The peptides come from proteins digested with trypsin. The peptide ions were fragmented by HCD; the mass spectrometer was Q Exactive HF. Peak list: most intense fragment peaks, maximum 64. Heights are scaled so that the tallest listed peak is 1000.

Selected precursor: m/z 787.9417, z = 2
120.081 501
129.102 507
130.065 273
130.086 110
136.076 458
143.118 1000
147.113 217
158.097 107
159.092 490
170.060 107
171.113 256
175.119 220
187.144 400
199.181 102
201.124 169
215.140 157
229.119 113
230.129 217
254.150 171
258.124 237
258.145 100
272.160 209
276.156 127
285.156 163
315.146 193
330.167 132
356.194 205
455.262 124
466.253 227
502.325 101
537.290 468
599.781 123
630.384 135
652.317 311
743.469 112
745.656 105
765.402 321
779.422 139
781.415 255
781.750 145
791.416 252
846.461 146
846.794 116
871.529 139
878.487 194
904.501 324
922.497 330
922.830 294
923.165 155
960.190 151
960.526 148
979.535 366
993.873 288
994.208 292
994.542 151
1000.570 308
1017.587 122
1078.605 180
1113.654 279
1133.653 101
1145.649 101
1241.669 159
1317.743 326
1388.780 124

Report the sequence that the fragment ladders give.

The precursor ion at m/z 787.9417 carries charge 2+, so its neutral mass is 1573.869 Da.

y ladder (C-terminus first), start = water + proton (19.018):
y1 147.113: +128.095 = K
y2 276.156: +129.043 = E
y4 502.325: +226.169 = a gap consistent with L/I + L/I
y5 630.384: +128.059 = Q
y6 743.469: +113.085 = L/I
y7 871.529: +128.060 = Q
y8 1000.570: +129.041 = E
y9 1113.654: +113.084 = L/I
y11 1317.743: +204.089 = a gap (could be F + G, in either order)
y12 1388.780: +71.037 = A
Subtracting the last y ion from MH+: 186.10 = W

b series, N-terminal end first, starting from the mass of a proton (1.007):
b2 258.124: +257.117 = a gap (could be A + W, or E + Q, in either order)
b3 315.146: +57.022 = G

Given the precursor mass, the b ion at 315.146 and the y ion at 1113.654 break bonds that are 147.08 apart: F

Result: WAGFLEQLQ[gap 226.169]EK, incomplete where a mass is shown. L is written for L/I.

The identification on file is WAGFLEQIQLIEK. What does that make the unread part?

LI weighs 226.168, for the gap of 226.169.
Its calculated mass is 1573.850 Da, and the precursor gives 1573.869.

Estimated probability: 0.99
Labelled peaks:
147.113: y1+
276.156: y2+
502.325: y4+
630.384: y5+
743.469: y6+
871.529: y7+
1000.570: y8+
1113.654: y9+
1317.743: y11+
1388.780: y12+
258.124: b2+
315.146: b3+
129.102: y1-H2O+
130.086: y1-NH3+
258.145: y2-H2O+
230.129: a2+
779.422: precursor-NH3++
120.081: immonium F
159.092: immonium W